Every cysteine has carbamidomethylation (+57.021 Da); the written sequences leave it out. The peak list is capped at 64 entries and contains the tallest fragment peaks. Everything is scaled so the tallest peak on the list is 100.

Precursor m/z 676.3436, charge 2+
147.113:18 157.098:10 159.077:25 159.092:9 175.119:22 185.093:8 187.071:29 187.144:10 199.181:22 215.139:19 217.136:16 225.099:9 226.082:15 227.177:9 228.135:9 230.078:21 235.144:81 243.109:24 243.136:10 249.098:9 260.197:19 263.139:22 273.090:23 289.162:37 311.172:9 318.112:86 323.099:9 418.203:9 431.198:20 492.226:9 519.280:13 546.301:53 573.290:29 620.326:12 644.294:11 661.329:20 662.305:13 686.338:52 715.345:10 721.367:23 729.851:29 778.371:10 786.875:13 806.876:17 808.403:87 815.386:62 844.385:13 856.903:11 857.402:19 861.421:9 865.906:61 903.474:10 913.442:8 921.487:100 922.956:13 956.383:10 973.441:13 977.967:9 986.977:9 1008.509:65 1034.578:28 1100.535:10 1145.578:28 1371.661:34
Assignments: 147.113: y1, 260.197: y2, 519.280: y5, 620.326: y6, 721.367: y7, 808.403: y8, 921.487: y9, 1034.578: y10, 187.071: b2, 318.112: b3, 431.198: b4, 903.474: y9-H2O, 815.386: b8-H2O, 159.077: a2
Proposed peptide: DAMILSTTGSDIK - confident
Modified residues: none
Chemical formula: C56H98N14O22S
Theoretical neutral mass: 1350.6701 Da
Precursor error: +1.9 ppm
Matched intensity: 35%
Bond coverage: 9 of 12
Probably mixed in: YVNQGGLELTGNSPEHSLFDKENR/4 at m/z 676.83, with 175.119: y1, 263.139: b2, 289.162: y2, 418.203: y3, 546.301: y4, 661.329: y5, 1008.509: y8, 1145.578: y9, 1371.661: y11

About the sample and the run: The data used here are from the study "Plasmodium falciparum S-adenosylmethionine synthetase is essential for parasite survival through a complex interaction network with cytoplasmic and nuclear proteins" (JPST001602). Experimental condition: organism: Plasmodium falciparum; strain: NF54; extract: streptavidin pull-down of biotinylated proteins; method: nanoLC-MS/MS Orbitrap Exploris 480 DDA positive mode. The peptides come from proteins digested with trypsin. These are HCD spectra.